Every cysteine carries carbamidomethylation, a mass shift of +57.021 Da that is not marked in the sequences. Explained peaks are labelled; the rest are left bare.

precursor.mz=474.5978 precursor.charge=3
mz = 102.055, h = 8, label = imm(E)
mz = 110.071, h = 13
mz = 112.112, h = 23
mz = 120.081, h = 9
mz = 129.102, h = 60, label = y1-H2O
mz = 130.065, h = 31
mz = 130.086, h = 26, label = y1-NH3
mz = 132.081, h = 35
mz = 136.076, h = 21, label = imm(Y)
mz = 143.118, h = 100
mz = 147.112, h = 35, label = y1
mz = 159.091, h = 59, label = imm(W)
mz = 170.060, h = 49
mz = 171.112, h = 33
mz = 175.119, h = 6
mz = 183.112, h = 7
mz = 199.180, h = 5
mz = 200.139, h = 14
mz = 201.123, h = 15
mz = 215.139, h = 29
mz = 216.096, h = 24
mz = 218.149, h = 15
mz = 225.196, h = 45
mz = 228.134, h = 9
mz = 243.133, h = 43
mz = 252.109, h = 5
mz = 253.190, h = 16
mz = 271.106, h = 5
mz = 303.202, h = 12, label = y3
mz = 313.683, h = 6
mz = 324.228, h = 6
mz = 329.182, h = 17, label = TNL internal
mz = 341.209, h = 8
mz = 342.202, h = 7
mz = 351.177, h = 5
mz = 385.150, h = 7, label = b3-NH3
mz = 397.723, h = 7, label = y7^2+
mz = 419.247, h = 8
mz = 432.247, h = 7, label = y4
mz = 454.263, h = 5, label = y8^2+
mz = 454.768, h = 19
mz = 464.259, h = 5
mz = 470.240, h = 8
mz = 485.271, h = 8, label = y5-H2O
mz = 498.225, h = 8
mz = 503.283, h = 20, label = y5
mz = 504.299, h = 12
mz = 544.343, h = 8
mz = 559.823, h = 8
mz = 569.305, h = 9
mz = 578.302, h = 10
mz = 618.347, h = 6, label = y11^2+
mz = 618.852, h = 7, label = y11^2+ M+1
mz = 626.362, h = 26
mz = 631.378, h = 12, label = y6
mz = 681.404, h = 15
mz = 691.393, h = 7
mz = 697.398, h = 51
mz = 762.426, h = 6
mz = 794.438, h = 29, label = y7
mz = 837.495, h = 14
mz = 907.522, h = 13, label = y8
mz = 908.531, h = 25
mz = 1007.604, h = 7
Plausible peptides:
  WTNLLYKAEGVK (firm, 99%)
PTMs: none
Monoisotopic mass: 1420.7715 Da
Cleavages seen: 8 of 11
Source protein: Surfeit locus protein 6 (SURF6, O75683)
Residues: 270-281
Observed mass: 1420.772 Da

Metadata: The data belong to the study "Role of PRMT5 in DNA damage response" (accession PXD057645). Sample: Homo sapiens. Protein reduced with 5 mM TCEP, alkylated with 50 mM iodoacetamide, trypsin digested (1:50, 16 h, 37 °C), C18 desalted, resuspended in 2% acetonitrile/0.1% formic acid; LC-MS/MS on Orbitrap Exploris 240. Digestion of the proteins employed trypsin. Run on Orbitrap Exploris 240, fragmented with HCD.